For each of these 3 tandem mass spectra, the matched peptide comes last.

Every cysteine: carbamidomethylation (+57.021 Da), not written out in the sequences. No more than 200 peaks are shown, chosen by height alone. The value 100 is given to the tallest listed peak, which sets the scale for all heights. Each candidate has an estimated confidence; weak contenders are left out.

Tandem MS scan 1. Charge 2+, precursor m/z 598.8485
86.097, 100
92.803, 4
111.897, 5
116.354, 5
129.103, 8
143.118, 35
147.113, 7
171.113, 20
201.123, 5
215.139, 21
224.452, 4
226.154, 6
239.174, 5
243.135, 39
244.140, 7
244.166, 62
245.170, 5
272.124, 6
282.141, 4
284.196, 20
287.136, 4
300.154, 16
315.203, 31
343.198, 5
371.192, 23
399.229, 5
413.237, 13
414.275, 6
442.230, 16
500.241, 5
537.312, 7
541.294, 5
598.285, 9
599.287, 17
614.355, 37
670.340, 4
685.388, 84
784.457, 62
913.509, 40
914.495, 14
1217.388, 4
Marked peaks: 86.097 -> imm. L/I, 129.103 -> y1-H2O, 143.118 -> a2, 147.113 -> y1, 171.113 -> b2, 215.139 -> int(IE-CO), 226.154 -> y2-H2O, 243.135 -> int(IE), 244.140 -> int(IE) isotope, 244.166 -> y2, 245.170 -> y2 isotope, 272.124 -> int(AAE), 284.196 -> b3, 300.154 -> int(EVA), 315.203 -> y3, 343.198 -> y7++, 371.192 -> int(EVAA), 413.237 -> b4, 414.275 -> y4, 614.355 -> y6, 685.388 -> y7, 784.457 -> y8, 913.509 -> y9
Candidate: GLIEVAAEVAPK
Probability: 99%
Monoisotopic mass: 1195.6812 Da

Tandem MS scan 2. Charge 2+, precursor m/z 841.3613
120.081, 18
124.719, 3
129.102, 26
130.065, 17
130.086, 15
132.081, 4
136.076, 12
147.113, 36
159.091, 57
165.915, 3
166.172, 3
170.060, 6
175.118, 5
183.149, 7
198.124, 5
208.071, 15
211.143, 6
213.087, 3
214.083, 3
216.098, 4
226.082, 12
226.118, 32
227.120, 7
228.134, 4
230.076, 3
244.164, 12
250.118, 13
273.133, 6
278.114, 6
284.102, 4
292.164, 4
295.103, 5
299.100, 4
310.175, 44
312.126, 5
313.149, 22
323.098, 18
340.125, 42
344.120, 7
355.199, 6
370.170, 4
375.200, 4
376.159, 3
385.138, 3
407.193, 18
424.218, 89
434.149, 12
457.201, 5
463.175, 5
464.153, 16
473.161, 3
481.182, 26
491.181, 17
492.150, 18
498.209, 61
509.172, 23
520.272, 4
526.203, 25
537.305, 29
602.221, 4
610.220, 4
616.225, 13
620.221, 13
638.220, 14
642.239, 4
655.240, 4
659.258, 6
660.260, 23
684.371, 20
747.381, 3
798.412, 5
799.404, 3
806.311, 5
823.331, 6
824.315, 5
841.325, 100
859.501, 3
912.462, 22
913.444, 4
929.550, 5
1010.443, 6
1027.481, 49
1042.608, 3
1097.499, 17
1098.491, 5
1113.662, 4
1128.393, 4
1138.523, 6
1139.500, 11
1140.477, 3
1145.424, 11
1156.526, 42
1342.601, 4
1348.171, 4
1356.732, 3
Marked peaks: 120.081 -> imm. F, 129.102 -> y1-H2O, 130.086 -> y1-NH3, 136.076 -> imm. Y, 147.113 -> y1, 159.091 -> imm. W, 208.071 -> b2-H2O, 226.082 -> b2, 228.134 -> int(IN), 230.076 -> int(DN), 250.118 -> int(NY-CO), 278.114 -> int(NY), 292.164 -> y2-H2O, 310.175 -> y2, 312.126 -> a3, 323.098 -> b3-NH3, 340.125 -> b3, 344.120 -> int(DNN), 375.200 -> int(NFI), 376.159 -> int(NNF), 407.193 -> y3-NH3, 424.218 -> y3, 473.161 -> int(EDNN), 498.209 -> a4, 509.172 -> b4-NH3, 520.272 -> y4-NH3, 526.203 -> b4, 537.305 -> y4, 638.220 -> b5-NH3, 655.240 -> b5, 684.371 -> y5, 798.412 -> y6, 912.462 -> y7, 1027.481 -> y8, 1128.393 -> b9-NH3, 1138.523 -> y9-H2O, 1139.500 -> y9-NH3, 1145.424 -> b9, 1156.526 -> y9, 1342.601 -> y10
Candidate: (-17.03)-QNNWEDNNFINYK
Probability: 90%
Monoisotopic mass: 1680.7168 Da

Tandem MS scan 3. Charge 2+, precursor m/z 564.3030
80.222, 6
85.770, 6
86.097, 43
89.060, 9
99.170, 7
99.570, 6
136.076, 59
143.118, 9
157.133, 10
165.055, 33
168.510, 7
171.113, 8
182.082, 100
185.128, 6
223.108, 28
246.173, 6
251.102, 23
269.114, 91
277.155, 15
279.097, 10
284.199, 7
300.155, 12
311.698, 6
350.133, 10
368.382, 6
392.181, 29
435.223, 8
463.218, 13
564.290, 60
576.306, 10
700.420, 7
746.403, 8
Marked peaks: 86.097 -> imm. L/I, 136.076 -> imm. Y, 143.118 -> int(IG-CO), 157.133 -> a2, 171.113 -> int(IG), 182.082 -> y1, 185.128 -> b2, 251.102 -> y2-H2O, 269.114 -> y2, 277.155 -> int(YL), 279.097 -> int(DY), 284.199 -> int(LIG), 300.155 -> b3, 350.133 -> int(ADY), 392.181 -> int(DYL), 435.223 -> a4, 463.218 -> b4, 576.306 -> b5, 746.403 -> b7
Candidate: LADYLIGLSY
Probability: 99%
Monoisotopic mass: 1126.5910 Da

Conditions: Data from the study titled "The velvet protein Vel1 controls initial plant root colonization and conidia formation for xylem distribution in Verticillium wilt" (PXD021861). Species of origin: Verticillium dahliae JR2. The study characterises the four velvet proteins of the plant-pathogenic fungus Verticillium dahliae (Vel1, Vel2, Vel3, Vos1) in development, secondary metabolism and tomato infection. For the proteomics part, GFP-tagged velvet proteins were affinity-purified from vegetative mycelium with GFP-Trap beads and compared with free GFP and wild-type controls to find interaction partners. Mycelium grown 72 h in potato dextrose medium; lysate GFP-Trap pull-down, glycine elution, chloroform-methanol precipitation, RapiGest, trypsin digestion, StageTip cleanup; nanoLC on PepMap C18 50 cm column, Q Exactive HF, HCD, label-free quantification. Cleavage enzyme: trypsin. Source instrument: Q Exactive HF. Processing: isotope clusters collapsed and converted to charge 1; other peaks left as measured.